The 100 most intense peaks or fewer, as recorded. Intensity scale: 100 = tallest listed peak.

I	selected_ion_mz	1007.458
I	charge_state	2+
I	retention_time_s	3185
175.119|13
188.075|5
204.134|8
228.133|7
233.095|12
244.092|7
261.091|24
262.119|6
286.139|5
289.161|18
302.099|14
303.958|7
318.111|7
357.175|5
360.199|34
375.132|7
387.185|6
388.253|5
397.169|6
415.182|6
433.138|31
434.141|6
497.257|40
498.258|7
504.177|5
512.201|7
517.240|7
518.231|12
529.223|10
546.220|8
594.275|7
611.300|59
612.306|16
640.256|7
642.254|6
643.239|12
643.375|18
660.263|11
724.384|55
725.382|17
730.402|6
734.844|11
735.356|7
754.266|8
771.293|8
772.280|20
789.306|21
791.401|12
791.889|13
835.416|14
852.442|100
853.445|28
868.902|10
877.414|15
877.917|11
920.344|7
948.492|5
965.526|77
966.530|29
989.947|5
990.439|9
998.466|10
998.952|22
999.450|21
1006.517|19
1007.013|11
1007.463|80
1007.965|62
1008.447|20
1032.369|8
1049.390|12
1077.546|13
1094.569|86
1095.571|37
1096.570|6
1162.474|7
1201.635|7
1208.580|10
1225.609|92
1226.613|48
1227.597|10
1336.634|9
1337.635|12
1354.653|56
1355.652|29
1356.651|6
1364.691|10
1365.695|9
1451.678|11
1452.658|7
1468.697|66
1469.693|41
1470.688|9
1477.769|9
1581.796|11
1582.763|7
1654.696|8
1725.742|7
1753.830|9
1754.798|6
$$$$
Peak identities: 175.119 y1 +R | 289.161 y2 +N | 360.199 y3 +A | 497.257 y4 +H | 611.300 y5 +N | 724.384 y6 +L | 852.442 y7 +Q | 965.526 y8 +I | 1094.569 y9 +E | 1225.609 y10 +M | 1354.653 y11 +E | 1468.697 y12 +N | 734.844 y12²⁺ | 1753.830 y15 +GDL | 877.414 y15²⁺ | 261.091 b2 +ME | 318.111 b3 +G | 433.138 b4 +D | 546.220 b5 +L | 660.263 b6 +N | 789.306 b7 +E | 920.344 b8 +M | 1049.390 b9 +E | 1162.474 b10 +I | 1725.742 b15 | 594.275 y5-NH3 | 835.416 y7-NH3 | 948.492 y8-NH3 | 1077.546 y9-NH3 | 1208.580 y10-NH3 | 1336.634 y11-H2O | 1337.635 y11-NH3 | 1451.678 y12-NH3 | 868.902 y15-NH3²⁺ | 642.254 b6-H2O | 643.239 b6-NH3 | 771.293 b7-H2O | 772.280 b7-NH3 | 1032.369 b9-NH3 | 233.095 a2 | 518.231 a5 | 998.952 precursor-NH3²⁺ | 1007.463 precursor²⁺ | 228.133 internal-LN | 244.092 internal-NE | 286.139 internal-GDL | 302.099 internal-EGD | 357.175 internal-LNE | 375.132 internal-NEM | 415.182 internal-EGDL | 504.177 internal-NEME | 434.141 b4 M+1 | 498.258 y4 M+1 | 612.306 y5 M+1 | 725.382 y6 M+1 | 853.445 y7 M+1 | 877.917 y15²⁺ M+1 | 966.530 y8 M+1 | 999.450 precursor-NH3²⁺ M+1 | 1007.965 precursor²⁺ M+1 | 1095.571 y9 M+1 | 1096.570 y9 M+2 | 1226.613 y10 M+1 | 1355.652 y11 M+1 | 1356.651 y11 M+2 | 1469.693 y12 M+1 | 1470.688 y12 M+2
Peptide candidates:
1. MEGDLNEMEIQLNHANR, probability 99%
Chemical formula: C81H132N26O30S2
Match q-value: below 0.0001
Stretches of unproven order: M1-E2

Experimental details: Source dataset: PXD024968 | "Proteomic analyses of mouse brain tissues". The sample was prepared from Mus musculus. Digest: trypsin. Fragmentation by HCD; spectra measured on Q Exactive HF.